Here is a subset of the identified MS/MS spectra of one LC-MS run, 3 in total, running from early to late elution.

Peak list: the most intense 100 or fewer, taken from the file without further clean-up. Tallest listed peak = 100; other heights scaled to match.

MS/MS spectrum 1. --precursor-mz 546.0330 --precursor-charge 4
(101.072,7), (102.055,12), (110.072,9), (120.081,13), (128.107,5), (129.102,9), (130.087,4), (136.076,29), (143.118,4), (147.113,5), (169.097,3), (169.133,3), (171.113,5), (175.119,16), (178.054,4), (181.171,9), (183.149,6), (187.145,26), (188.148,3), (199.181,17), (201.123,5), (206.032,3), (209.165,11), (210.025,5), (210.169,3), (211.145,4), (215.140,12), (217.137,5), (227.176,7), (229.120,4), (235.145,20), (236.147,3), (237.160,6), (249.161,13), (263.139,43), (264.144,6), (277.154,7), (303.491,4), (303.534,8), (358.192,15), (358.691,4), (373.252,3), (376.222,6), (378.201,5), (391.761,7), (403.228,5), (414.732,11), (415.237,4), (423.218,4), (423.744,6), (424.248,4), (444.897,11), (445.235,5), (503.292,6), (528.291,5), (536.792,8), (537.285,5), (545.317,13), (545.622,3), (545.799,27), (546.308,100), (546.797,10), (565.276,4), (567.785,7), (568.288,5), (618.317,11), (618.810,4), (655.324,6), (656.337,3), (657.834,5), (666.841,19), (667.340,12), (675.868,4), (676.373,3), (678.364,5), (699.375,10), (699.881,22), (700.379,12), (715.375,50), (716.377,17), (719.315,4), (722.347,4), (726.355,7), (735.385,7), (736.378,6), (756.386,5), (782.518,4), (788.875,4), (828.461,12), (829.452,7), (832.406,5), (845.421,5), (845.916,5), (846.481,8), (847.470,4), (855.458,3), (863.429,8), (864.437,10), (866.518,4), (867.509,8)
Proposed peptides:
1. TLYILDEPTTGLHAHDIDR with an M+1 precursor (99%)
Peak identities: 102.055: immonium E; 110.072: immonium H; 136.076: immonium Y; 175.119: y1; 187.145: a2; 188.148: a2 M+1; 215.140: b2; 378.201: b3; 403.228: y3; 444.897: y12+++; 445.235: y12+++ M+1; 567.785: y10++; 568.288: y10++ M+1; 618.317: y11++; 655.324: y5; 657.834: y12-H2O++; 666.841: y12++; 667.340: y12++ M+1; 722.347: y13-H2O++; 726.355: y6; 788.875: y14++; 845.421: y15++; 845.916: y15++ M+1; 863.429: y7; 864.437: y7 M+1

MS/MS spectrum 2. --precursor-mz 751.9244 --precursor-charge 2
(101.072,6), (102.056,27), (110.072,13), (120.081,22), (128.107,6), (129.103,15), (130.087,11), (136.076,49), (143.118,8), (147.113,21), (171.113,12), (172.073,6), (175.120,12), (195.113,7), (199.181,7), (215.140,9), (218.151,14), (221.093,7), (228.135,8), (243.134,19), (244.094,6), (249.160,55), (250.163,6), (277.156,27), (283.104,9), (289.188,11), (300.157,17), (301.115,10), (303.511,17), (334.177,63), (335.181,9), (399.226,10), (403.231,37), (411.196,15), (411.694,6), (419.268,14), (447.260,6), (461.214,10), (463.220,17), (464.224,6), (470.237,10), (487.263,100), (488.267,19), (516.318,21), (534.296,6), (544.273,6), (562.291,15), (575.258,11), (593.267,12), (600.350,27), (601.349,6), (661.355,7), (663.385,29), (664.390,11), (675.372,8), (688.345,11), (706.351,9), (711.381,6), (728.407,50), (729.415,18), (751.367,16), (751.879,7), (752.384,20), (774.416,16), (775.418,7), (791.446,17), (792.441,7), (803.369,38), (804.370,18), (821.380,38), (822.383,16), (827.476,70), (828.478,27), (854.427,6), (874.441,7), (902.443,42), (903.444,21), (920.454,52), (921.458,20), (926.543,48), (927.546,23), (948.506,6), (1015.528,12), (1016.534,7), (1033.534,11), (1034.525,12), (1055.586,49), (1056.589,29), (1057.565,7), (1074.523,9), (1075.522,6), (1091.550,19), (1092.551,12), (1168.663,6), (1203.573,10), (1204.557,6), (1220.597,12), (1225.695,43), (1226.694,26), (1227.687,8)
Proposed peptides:
1. IYGLEVVQIPTNR with an M+1 precursor (99%)
Peak identities: 101.072: immonium Q; 102.056: immonium E; 136.076: immonium Y; 175.120: y1; 249.160: a2; 250.163: a2 M+1; 277.156: b2; 300.157: int GLE; 334.177: b3; 335.181: b3 M+1; 399.226: int GLEV; 419.268: a4; 447.260: b4; 463.220: int YGLE; 464.224: int YGLE M+1; 470.237: y4-NH3; 487.263: y4; 488.267: y4 M+1; 600.350: y5; 601.349: y5 M+1; 675.372: b6; 711.381: y6-NH3; 728.407: y6; 729.415: y6 M+1; 827.476: y7; 828.478: y7 M+1; 926.543: y8; 927.546: y8 M+1; 1055.586: y9; 1056.589: y9 M+1; 1168.663: y10; 1225.695: y11; 1226.694: y11 M+1; 1227.687: y11 M+2

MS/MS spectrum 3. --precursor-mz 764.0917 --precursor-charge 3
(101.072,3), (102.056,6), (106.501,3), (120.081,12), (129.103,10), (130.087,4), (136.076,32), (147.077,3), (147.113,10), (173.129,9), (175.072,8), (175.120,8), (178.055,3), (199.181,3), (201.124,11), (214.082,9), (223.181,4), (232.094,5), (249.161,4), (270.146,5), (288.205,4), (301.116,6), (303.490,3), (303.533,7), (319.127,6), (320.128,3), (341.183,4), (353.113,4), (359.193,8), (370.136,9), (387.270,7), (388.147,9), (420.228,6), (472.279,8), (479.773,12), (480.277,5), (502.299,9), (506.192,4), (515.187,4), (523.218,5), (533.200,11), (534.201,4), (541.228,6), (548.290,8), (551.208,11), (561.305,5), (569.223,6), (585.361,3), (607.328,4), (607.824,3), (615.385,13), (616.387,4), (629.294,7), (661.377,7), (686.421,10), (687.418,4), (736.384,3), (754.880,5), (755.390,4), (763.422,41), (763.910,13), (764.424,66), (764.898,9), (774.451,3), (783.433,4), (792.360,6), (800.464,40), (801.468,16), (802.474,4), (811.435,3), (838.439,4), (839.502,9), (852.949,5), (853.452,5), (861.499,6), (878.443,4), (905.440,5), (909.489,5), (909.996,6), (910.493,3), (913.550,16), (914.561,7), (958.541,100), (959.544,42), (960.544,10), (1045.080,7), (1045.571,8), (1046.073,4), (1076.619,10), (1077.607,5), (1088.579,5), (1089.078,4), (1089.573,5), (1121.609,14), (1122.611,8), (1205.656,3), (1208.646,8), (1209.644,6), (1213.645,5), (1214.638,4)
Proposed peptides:
1. ISSALIKQDQEYINALDVLR with an M+1 precursor (99%)
Peak identities: 101.072: immonium Q; 102.056: immonium E; 136.076: immonium Y; 173.129: a2; 175.120: y1; 201.124: b2; 270.146: b3-H2O; 288.205: y2; 341.183: b4-H2O; 359.193: b4; 387.270: y3; 472.279: b5; 502.299: y4; 585.361: b6; 607.328: b11++; 607.824: b11++ M+1; 615.385: y5; 616.387: y5 M+1; 686.421: y6; 687.418: y6 M+1; 736.384: b13-H2O++; 783.433: y7-NH3; 800.464: y7; 801.468: y7 M+1; 802.474: y7 M+2; 852.949: y14++; 853.452: y14++ M+1; 909.489: y15++; 909.996: y15++ M+1; 910.493: y15++ M+2; 913.550: y8; 914.561: y8 M+1; 1045.080: y18++; 1076.619: y9; 1088.579: y19++; 1089.078: y19++ M+1; 1089.573: y19++ M+2; 1205.656: y10; 1213.645: b11; 1214.638: b11 M+1

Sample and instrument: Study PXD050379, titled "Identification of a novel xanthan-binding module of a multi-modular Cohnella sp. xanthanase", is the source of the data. The analysed material came from Cohnella sp. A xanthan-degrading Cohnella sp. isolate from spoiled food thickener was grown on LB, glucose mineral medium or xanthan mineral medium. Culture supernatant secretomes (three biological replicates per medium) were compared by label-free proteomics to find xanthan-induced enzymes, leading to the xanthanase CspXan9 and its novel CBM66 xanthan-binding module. Proteolysis: trypsin. Fragmentation: HCD; instrument: Q Exactive HF.